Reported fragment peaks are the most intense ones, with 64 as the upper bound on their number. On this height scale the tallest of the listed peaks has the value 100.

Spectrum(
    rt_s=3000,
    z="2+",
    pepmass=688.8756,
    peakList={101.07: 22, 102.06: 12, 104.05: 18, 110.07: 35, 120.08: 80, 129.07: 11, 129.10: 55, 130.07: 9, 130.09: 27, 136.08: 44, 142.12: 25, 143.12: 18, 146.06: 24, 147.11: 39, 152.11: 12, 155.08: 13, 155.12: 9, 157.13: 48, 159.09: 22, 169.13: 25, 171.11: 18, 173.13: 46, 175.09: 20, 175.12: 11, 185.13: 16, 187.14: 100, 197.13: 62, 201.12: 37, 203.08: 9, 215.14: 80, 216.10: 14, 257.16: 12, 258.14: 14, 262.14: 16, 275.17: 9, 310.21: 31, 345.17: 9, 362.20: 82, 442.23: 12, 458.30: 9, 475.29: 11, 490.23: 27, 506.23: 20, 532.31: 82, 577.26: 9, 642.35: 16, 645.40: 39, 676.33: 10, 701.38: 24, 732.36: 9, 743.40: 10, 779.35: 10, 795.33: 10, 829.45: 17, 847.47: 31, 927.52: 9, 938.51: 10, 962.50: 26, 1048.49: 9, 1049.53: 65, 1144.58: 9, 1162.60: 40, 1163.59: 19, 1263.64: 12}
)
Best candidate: LTLSDW(ox)IGISQK
Estimated probability: 90%
Elemental formula: C62H101N15O20
Calculated monoisotopic mass: 1375.7347 Da
Mass error: +1.4 ppm
Matched intensity: 60%
Cleavages seen: 10 of 11
Protein: Carbon starvation protein CstA (HMP0721_0156, E6MDS3)
Observed mass: 1375.737 Da
Residues whose order the peaks leave open: L1-T2
Peak annotations:
  101.07 imm Q
  129.10 y1-H2O
  130.09 y1-NH3
  143.12 internal-IG-CO
  147.11 y1
  159.09 imm W
  171.11 internal-IG
  173.13 internal-LS-CO
  187.14 a2
  197.13 b2-H2O
  201.12 internal-LS
  215.14 b2
  216.10 internal-SQ
  257.16 y2-H2O
  258.14 y2-NH3
  275.17 y2
  310.21 b3-H2O
  345.17 y3-NH3
  362.20 y3
  475.29 y4
  532.31 y5
  645.40 y6
  732.36 b6
  847.47 y7
  962.50 y8
  1049.53 y9
  1162.60 y10

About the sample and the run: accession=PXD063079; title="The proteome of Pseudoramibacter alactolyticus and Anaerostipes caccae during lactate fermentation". The study's record names Anaerostipes caccae and Pseudoramibacter alactolyticus. Protease used: trypsin. The spectra come from Q Exactive, and fragmentation was by HCD.